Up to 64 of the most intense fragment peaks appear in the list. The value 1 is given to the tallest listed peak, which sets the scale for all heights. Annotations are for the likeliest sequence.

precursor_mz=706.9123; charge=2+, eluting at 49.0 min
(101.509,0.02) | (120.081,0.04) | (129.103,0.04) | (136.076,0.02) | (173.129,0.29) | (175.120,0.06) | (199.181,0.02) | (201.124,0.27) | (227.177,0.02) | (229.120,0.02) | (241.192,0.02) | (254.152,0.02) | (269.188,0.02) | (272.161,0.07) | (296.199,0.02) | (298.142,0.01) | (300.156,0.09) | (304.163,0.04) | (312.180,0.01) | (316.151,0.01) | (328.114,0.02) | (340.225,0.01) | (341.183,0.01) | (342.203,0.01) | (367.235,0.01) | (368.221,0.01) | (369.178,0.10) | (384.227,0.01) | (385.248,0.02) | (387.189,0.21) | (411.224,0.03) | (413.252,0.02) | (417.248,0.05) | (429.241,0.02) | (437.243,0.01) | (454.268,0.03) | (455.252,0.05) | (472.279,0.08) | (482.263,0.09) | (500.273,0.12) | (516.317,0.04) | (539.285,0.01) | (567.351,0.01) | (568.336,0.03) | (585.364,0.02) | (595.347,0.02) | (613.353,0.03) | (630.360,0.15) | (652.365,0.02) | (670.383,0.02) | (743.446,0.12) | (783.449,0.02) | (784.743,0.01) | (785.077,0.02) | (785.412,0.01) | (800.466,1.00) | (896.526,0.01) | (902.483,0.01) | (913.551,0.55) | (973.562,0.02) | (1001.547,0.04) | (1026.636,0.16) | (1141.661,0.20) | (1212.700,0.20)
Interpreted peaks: y(1) = 175.12, y(2) = 304.16, y(3) = 417.25, y(4) = 516.32, y(5) = 630.36, y(6) = 743.45, y(7) = 800.47, y(8) = 913.55, y(9) = 1026.64, y(10) = 1141.66, y(11) = 1212.70, b(2) = 201.12, b(3) = 272.16, b(4) = 387.19, b(5) = 500.27, b(6) = 613.35, b(7) = 670.38, y(8)-NH3 = 896.53, b(3)-H2O = 254.15, b(4)-H2O = 369.18, b(5)-H2O = 482.26, b(6)-H2O = 595.35, b(7)-H2O = 652.37, a(2) = 173.13, a(5) = 472.28, a(6) = 585.36, internal-LL-CO = 199.18, internal-LL = 227.18, internal-DL = 229.12, internal-LAD = 300.16, internal-DLL = 342.20, internal-GLNV = 384.23
Potential peptides:
1. SLADLLGLNVLER (confidence 99%)
Formula: C62H109N17O20
Calculated monoisotopic mass: 1411.8035 Da
Precursor mass error: +4.6 ppm
Matched intensity: 86%
Cleavages seen: 11 of 12
Taxon: Nitratidesulfovibrio vulgaris
Measured neutral mass: 1411.810 Da

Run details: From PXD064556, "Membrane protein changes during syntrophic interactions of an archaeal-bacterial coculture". The study covers Nitratidesulfovibrio vulgaris str. Hildenborough and Methanococcus maripaludis S2. The sample: material: whole cells; medium: CCMA medium, anaerobic, 37 °C; time: stationary phase. The peptides result from digestion with trypsin. Setup: Orbitrap Exploris 480, HCD.